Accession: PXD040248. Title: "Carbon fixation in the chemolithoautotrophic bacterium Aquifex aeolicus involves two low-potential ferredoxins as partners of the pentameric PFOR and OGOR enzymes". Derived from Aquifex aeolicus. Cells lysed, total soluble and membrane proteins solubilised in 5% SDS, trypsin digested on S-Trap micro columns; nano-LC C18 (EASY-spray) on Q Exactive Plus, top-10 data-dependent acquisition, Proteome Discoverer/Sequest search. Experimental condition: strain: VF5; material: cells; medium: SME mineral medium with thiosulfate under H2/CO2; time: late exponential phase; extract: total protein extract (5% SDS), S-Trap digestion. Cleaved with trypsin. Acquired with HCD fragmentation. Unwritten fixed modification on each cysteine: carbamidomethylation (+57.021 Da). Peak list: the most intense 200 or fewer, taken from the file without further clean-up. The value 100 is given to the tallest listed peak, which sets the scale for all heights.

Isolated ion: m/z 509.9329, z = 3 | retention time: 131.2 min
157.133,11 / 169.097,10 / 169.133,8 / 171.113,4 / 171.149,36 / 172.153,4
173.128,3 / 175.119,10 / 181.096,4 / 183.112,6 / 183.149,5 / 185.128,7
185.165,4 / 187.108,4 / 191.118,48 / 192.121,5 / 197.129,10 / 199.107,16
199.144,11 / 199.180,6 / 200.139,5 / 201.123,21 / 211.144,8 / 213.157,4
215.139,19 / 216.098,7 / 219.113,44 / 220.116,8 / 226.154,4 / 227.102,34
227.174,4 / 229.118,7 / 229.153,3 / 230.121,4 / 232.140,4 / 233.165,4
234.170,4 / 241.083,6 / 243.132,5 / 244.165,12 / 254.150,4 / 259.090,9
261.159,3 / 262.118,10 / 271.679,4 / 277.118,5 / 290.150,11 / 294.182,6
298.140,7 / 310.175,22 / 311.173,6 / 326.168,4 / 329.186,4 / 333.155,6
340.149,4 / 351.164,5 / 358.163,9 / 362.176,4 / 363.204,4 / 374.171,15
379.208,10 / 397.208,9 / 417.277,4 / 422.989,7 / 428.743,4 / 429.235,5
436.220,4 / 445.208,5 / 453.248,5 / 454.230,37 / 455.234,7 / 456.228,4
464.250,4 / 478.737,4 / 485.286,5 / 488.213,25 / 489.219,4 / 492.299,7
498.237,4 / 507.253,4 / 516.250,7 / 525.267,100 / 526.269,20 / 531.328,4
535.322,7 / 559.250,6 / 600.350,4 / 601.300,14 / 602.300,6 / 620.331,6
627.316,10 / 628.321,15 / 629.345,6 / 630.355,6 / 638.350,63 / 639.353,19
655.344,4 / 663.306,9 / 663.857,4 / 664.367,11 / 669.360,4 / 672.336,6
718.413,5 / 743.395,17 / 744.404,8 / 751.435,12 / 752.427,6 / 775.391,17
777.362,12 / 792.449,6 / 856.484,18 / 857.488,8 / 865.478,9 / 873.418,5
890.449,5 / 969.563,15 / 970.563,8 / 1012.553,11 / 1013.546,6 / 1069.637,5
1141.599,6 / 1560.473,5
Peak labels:
mz,ion
157.133,IA-CO internal
169.097,AP internal
185.128,IA internal
191.118,a2
192.121,a2 13C
199.107,y3++
199.180,II-CO internal
216.098,AGS internal
219.113,b2
220.116,b2 13C
227.102,PE internal
227.174,II internal
262.118,FN internal
277.118,EF internal
290.150,b3
298.140,APE internal
310.175,y2
374.171,PEF internal
397.208,y3
436.220,y4-H2O
445.208,FAPE internal
454.230,y4
455.234,y4 13C
488.213,PEFN internal
489.219,PEFN internal 13C
498.237,b5-H2O
507.253,y5-H2O
516.250,b5
525.267,y5
526.269,y5 13C
601.300,PEFNI internal
602.300,PEFNI internal 13C
638.350,y6
639.353,y6 13C
655.344,y12++
751.435,y7
777.362,b7
865.478,y8
873.418,b8-NH3
890.449,b8
1012.553,y9
1141.599,y10
Assignment: AFAPEFNIIAGSYK
Certainty: very high
Mods: none; Calculated monoisotopic mass: 1526.7769 Da; Explained intensity: 54%; Backbone bonds with an ion: 11 of 13; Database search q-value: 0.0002; Source protein: Porin (aq_1862, O67714); Location: 108-121; Protein's organism: Aquifex aeolicus; Observed mass: 1526.777 Da; Residues the ladder does not order: A1-F2, Y13-K14